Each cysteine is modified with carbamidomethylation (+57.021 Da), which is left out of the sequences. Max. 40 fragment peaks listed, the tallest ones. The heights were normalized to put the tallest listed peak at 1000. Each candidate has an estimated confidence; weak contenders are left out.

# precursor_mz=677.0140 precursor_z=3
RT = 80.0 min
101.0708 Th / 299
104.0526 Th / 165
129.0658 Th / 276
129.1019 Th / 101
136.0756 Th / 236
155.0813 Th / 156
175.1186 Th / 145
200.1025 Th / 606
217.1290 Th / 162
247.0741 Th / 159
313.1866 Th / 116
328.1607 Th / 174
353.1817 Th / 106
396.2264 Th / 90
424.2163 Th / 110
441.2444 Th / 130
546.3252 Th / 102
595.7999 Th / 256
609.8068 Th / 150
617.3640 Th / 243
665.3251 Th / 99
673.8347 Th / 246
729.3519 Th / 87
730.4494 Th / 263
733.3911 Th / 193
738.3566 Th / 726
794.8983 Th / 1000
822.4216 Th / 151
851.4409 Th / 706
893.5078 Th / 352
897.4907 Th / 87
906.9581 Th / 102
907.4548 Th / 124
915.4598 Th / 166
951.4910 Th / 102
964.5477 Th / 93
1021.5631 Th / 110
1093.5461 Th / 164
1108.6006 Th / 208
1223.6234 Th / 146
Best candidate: GAAQLLEQSAVDDDRALTR
Probability correct: 90%
Could also be: none
Molecular formula: C83H141N27O32
Backbone bonds with an ion: 8 of 18
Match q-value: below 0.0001
Neutral mass: 2028.020 Da
Order not fixed by the main ion series: G1-A2, S9-T18
Peak labels: 101.0708 [a2], 129.0658 [b2], 175.1186 [y1], 200.1025 [b3], 313.1866 [internal AQL], 328.1607 [b4], 424.2163 [b5-NH3], 441.2444 [b5], 609.8068 [y11++], 665.3251 [y12-NH3++], 673.8347 [y12++], 729.3519 [y13-H2O++], 738.3566 [y13++], 794.8983 [y14++], 851.4409 [y15++], 906.9581 [y16-NH3++], 907.4548 [y16-NH3++ isotope], 951.4910 [b10-H2O]

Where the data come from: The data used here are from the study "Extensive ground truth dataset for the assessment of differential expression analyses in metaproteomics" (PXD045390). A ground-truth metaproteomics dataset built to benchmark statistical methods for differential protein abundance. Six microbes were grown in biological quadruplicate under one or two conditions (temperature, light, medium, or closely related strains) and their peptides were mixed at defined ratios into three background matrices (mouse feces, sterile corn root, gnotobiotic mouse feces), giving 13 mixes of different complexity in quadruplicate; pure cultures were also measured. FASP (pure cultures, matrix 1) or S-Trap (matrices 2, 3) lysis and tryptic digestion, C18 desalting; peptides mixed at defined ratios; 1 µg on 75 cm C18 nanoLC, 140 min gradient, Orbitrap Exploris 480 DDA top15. Digestion: trypsin. Mass spectrometer Orbitrap Exploris 480, fragmentation HCD.